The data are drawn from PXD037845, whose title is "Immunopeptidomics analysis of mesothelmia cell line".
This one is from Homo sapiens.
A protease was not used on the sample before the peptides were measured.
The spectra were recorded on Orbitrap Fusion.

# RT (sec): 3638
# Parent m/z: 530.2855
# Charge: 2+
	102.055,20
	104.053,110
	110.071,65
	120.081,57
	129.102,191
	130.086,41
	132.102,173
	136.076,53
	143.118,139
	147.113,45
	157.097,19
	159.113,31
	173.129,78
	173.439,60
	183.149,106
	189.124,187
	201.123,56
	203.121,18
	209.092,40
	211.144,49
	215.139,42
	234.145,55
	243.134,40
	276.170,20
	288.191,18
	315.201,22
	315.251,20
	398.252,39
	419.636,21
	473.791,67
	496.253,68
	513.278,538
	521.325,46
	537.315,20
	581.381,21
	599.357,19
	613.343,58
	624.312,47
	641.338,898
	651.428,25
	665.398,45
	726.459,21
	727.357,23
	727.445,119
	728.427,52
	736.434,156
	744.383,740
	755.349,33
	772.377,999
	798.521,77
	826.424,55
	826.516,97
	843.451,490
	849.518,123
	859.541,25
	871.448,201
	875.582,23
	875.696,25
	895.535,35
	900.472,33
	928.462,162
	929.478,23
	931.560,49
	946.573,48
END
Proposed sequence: RQIDQMVGL (prob. 0.99)
Molecular formula: C44H78N14O14S | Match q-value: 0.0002 | Measured neutral mass: 1058.556 Da
Fragment ions: 104.05 immonium M; 129.10 int. VG-28; 132.10 y1; 157.10 int. VG; 189.12 y2; 288.19 y3; 398.25 b3; 496.25 b4-17; 513.28 b4; 613.34 a5; 624.31 b5-17; 641.34 b5; 744.38 a6; 755.35 b6-17; 772.38 b6; 843.45 a7; 871.45 b7; 900.47 a8; 928.46 b8